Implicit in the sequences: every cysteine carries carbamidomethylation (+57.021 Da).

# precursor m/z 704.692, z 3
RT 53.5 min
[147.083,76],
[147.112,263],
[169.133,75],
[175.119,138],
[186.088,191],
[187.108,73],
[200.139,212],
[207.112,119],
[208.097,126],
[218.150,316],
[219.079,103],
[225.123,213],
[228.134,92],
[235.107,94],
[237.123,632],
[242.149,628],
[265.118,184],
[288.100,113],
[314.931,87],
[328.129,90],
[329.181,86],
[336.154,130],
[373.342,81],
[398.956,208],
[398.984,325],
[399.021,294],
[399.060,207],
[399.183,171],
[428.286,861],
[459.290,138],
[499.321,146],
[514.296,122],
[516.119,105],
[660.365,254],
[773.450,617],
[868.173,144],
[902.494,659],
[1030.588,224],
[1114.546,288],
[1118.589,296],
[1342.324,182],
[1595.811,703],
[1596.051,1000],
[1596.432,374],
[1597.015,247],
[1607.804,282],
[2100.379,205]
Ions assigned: y1 at 147.112 | y2-H2O at 200.139 | y2 at 218.150 | b2-NH3 at 225.123 | b2 at 242.149 | y3-NH3 at 329.181 | internal TYA at 336.154 | y4 at 459.290 | y6 at 660.365 | y7 at 773.450 | y8 at 902.494 | y9 at 1030.588
Top candidate: LQTYANEDFKELSNLQAK (probable)
PTMs: none
Share of listed intensity explained: 31%
Bonds covered: 8 of 17
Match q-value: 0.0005
Protein match: Spectrin alpha chain (A0A5K4F8H0)
Location: 66-83
Taxon: Schistosoma mansoni
Residues the ladder does not order: L1-Q2, T3-F9, S13-N14, L15-Q16

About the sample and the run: Sample: Schistosoma mansoni. Recorded for this sample: material: esophageal fragment of adult worm; time: adult, 45 days after mouse infection. Proteins were digested with trypsin. MS/MS acquired on Q Exactive HF.